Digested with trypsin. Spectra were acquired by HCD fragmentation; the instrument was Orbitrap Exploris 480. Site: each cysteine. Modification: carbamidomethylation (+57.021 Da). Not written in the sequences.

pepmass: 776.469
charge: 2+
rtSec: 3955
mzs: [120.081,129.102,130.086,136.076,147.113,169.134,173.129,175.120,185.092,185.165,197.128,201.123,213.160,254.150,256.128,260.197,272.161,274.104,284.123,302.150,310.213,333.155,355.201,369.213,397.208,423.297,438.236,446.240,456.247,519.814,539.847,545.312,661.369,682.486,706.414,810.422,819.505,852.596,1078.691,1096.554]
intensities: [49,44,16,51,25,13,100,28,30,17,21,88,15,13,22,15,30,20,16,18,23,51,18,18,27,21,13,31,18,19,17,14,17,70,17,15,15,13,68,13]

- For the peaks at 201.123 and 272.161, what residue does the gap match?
  gap=71.038; residue=alanine (A); residue mass=71.037

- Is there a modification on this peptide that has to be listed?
  Negative.

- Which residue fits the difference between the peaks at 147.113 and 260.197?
  The interval measures 113.084 and matches leucine or isoleucine (L/I), residue mass 113.084.

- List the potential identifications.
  {"TVATTPEGIPVIILK": "99%"}

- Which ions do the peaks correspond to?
  - y1 +K, 147.113
- y2 +L, 260.197
- y6, 682.486
- y8 +GI, 852.596
- y10 +PE, 1078.691
- y10++, 539.847
- b2 +TV, 201.123
- b3 +A, 272.161
- y1-H2O, 129.102
- y1-NH3, 130.086
- b3-H2O, 254.150
- b4-H2O, 355.201
- b5-H2O, 456.247
- a2, 173.129
- internal PV-CO, 169.134
- internal VI-CO, 185.165
- internal PV, 197.128
- internal VI, 213.160
- internal PEG, 284.123
- internal IPV, 310.213
- internal PEGI, 397.208
- internal IPVI, 423.297

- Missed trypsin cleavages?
  No, none.